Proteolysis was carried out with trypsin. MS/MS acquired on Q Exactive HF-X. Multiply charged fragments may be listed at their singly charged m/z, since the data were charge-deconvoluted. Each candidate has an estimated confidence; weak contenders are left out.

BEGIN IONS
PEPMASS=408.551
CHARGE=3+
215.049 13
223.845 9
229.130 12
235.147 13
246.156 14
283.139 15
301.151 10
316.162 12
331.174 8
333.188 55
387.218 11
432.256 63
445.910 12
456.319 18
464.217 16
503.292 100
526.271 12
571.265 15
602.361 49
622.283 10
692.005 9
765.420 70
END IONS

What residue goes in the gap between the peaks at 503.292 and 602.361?
The residue matching the gap of 99.069 is valine (V), residue mass 99.068.

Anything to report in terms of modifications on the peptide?
The answer is no.

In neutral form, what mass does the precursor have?
Taking the proton mass 1.00728 off the m/z and then multiplying by 3 gives 1222.631 Da.

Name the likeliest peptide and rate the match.
SADGKYVAVSAR 0.99

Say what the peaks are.
y2-NH3 229.130, y2 246.156, int. DGK 301.151, y3-NH3 316.162, y3 333.188, y4 432.256, int. DGKY 464.217, y5 503.292, y6 602.361, b6 622.283, y7 765.420

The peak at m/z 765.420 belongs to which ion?
m/z 765.420 is y7: the last 7 residues (YVAVSAR), charge 1+.

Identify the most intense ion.
The annotation at m/z 503.292 is y5, which stands for the last 5 residues (AVSAR), charge 1+.

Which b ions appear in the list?
b6.

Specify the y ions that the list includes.
y2, y3, y4, y5, y6 and y7.